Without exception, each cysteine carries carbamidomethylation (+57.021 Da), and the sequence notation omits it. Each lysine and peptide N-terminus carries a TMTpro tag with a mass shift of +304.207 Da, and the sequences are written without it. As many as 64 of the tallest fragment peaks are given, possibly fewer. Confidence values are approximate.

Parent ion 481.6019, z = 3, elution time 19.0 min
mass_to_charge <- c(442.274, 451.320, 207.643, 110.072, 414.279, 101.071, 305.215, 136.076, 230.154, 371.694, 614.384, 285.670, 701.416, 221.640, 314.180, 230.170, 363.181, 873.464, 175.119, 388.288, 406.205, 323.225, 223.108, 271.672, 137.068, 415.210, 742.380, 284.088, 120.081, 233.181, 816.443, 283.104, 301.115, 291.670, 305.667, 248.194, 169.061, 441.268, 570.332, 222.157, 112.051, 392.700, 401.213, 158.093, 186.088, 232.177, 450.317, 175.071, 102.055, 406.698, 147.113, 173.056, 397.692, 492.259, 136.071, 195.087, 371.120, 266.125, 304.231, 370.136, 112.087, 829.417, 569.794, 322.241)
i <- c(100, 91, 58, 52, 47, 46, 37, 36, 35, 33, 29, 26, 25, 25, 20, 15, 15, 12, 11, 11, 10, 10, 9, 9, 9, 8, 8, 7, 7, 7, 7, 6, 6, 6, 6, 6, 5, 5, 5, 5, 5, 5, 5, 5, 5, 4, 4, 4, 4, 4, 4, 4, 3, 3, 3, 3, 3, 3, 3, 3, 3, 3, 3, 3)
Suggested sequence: HQGDSYK
Reliability: 99%
Elemental formula: C51[13C]14H101N13[15N]4O19
Error: +1.9 ppm
Matched intensity: 70%
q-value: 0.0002
Residues the ladder does not order: none
Peak assignments: 101.071: Q immonium | 110.072: H immonium | 136.076: Y immonium | 158.093: int. QG-CO | 173.056: int. GD | 186.088: int. QG | 221.640: b(1)²⁺ | 285.670: b(2)²⁺ | 301.115: int. QGD | 305.215: cleaved tag | 305.667: b(3)-NH3²⁺ | 314.180: b(3)²⁺ | 363.181: b(4)-NH3²⁺ | 371.694: b(4)²⁺ | 406.205: b(5)-H2O²⁺ | 406.698: b(5)-NH3²⁺ | 414.279: a(1) | 415.210: b(5)²⁺ | 442.274: b(1) | 451.320: y(1) | 492.259: y(6)-H2O²⁺ | 570.332: b(2) | 614.384: y(2) | 701.416: y(3) | 742.380: b(4) | 816.443: y(4) | 829.417: b(5) | 873.464: y(5)

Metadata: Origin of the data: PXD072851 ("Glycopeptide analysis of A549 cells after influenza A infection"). Conditions of this sample: organism: Homo sapiens; influenza A virus; strain: A549; material: cells; fraction: F14. The peptides result from digestion with trypsin. Fragmentation by HCD.